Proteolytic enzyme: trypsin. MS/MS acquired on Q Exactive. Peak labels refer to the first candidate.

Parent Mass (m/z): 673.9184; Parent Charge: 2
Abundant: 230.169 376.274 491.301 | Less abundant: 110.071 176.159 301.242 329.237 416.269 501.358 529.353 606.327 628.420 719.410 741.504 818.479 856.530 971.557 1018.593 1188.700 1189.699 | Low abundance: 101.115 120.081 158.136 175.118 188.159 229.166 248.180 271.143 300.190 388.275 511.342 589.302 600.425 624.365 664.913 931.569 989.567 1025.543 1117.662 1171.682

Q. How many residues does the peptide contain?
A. Length: 8 residues.

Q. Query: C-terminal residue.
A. K (lysine).

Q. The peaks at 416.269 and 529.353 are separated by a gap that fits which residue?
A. A difference of 113.084 is observed; it matches leucine or isoleucine (L/I), residue mass 113.084.

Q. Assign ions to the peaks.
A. {"tag ion": 230.169, "int(SLV)": 300.190, "a(1)": 301.242, "b(1)": 329.237, "y(1)": 376.274, "a(2)": 388.275, "b(2)": 416.269, "y(2)": 491.301, "a(3)": 501.358, "b(3)-18": 511.342, "b(3)": 529.353, "y(3)-17": 589.302, "a(4)": 600.425, "y(3)": 606.327, "b(4)": 628.420, "precursor-18^2+": 664.913, "y(4)": 719.410, "b(5)": 741.504, "y(5)": 818.479, "b(6)": 856.530, "y(6)": 931.569, "b(7)": 971.557, "y(7)": 1018.593}

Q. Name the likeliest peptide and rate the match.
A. {"(+229.16)-VSLVLN(+0.98)DK(+229.16)": "very high"}

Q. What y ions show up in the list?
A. y1, y2, y3, y4, y5, y6 and y7.

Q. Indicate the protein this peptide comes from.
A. Class II aldolase/adducin N-terminal domain-containing protein (NEMVEDRAFT_v1g99928, A7S0I1), residues 15 to 22.

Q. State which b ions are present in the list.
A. b1, b2, b3, b4, b5, b6 and b7.